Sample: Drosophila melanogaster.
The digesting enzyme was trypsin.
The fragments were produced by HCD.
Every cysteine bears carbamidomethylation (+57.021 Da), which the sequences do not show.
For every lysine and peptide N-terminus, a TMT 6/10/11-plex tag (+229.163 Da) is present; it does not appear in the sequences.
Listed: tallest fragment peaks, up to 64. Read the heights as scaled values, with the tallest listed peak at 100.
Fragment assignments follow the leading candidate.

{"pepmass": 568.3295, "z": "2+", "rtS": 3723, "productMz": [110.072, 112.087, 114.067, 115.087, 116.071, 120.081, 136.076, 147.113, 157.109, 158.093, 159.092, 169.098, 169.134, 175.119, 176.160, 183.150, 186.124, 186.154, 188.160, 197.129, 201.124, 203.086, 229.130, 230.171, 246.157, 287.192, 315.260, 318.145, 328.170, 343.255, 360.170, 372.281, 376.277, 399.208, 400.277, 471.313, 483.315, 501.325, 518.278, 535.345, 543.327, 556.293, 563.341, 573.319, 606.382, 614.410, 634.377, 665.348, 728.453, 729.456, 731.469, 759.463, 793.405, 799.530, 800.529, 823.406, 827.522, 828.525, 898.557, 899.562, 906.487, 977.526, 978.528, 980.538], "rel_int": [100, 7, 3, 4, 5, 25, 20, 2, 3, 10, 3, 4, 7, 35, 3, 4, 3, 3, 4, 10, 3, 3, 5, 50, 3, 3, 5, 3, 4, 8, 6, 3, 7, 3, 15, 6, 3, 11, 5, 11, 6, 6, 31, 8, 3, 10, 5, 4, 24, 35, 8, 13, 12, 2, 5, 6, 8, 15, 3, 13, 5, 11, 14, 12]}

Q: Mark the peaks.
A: 175.119 y1 | 246.157 y2 | 573.319 y5 | 793.405 y7 | 343.255 b1 | 400.277 b2 | 563.341 b3 | 759.463 b5 | 157.109 y1-H2O | 158.093 y1-NH3 | 229.130 y2-NH3 | 360.170 y3-NH3 | 556.293 y5-NH3 | 315.260 a1 | 372.281 a2 | 535.345 a3 | 731.469 a5 | 318.145 int(GYP) | 328.170 int(PVM) | 399.208 int(PVMA) | 112.087 immonium R-NH3 | 136.076 immonium Y | 230.171 cleaved tag

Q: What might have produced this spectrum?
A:
#1 LGYPVMAR, probability 0.99

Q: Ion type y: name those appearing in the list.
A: y1, y2, y5 and y7.

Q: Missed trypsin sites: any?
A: No missed cleavages.

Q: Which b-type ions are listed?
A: b1, b2, b3 and b5.

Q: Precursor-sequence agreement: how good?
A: The m/z calculates to 568.3284, so the error is +1.9 ppm.